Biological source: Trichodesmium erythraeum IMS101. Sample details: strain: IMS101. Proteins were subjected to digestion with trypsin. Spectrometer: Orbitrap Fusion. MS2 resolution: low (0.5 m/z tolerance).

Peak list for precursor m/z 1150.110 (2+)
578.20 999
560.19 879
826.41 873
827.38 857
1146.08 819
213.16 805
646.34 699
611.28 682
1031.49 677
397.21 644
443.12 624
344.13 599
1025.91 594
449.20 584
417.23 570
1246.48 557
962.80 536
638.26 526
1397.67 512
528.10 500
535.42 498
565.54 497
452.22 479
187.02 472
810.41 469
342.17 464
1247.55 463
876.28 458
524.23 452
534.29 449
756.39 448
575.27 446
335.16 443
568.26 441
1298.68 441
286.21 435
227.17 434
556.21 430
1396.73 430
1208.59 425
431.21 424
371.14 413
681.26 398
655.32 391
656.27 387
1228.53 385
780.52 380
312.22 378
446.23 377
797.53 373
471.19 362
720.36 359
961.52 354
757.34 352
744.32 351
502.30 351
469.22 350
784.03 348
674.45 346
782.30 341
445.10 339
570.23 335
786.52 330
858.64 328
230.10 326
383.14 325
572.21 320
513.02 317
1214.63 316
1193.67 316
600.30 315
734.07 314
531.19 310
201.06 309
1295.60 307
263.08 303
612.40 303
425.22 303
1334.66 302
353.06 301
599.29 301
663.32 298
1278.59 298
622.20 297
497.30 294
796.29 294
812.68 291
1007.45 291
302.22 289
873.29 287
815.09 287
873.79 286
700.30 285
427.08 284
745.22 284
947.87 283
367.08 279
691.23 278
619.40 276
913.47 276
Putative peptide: EYGLDLIVTSPSVVYQVTTSK (confidence 0.90)
Modifications: none
Molecular formula: C104H167N23O35
Calculated mass: 2298.1995 Da
Matched intensity: 14%
Bonds covered: 9 of 20
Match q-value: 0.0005
Protein's organism: Trichodesmium erythraeum
Order not fixed by the main ion series: E1-D5, I7-V8, P11-V14, V17-T18, T19-K21
Assigned peaks:
- 335.16: y3
- 535.42: y5
- 560.19: b5-H2O
- 578.20: b5
- 663.32: y6
- 691.23: b6
- 826.41: y7
- 1007.45: y9-NH3
- 1208.59: y11
- 1278.59: y12-NH3
- 1295.60: y12
- 1396.73: y13